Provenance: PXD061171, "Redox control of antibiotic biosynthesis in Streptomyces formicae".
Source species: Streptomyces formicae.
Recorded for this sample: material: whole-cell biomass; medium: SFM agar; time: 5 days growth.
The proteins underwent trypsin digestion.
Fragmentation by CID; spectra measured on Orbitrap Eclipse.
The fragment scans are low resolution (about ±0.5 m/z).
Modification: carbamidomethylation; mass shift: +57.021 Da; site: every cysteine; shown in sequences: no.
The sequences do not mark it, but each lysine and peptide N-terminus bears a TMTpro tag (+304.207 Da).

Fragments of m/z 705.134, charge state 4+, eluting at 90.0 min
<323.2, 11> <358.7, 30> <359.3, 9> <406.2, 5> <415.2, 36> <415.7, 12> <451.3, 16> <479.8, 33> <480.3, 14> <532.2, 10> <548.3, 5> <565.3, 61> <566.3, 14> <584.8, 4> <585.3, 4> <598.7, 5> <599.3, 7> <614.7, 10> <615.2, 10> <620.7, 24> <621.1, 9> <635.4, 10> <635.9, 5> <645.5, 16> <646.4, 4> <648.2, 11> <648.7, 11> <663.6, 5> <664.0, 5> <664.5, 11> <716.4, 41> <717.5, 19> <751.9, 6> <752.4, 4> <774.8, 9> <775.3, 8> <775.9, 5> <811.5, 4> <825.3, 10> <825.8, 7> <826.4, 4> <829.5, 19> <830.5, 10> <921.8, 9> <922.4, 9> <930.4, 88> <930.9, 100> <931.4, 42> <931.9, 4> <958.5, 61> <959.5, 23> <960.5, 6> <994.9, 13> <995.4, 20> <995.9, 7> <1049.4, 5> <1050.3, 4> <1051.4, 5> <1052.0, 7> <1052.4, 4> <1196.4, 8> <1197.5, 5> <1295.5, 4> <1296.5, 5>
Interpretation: VQIAIEPITDGDASYEFVNK 0.99
Modifications: only the fixed ones
Elemental formula: C115[13C]14H203N25[15N]4O40
Calculated mass: 2816.5093 Da
Share of listed intensity explained: 53%
Bonds covered: 10 of 19
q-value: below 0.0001
Neutral mass: 2816.507 Da
Residues whose order the peaks leave open: V1-Q2, P7-I8, D10-F17
Peak labels: 451.3: y1, 565.3: y2, 664.5: y3, 774.8: y11 2+, 825.3: y12 2+, 930.9: y14 2+, 1052.0: y16 2+, 532.2: b2, 645.5: b3, 323.2: b3 2+, 716.4: b4, 829.5: b5, 415.2: b5 2+, 958.5: b6, 479.8: b6 2+, 635.4: b9 2+, 548.3: y2-NH3, 922.4: y5-H2O or y14-NH3 2+, 994.9: y15 2+ or b16-H2O 2+, 566.3: y2 M+1, 830.5: b5 M+1, 959.5: b6 M+1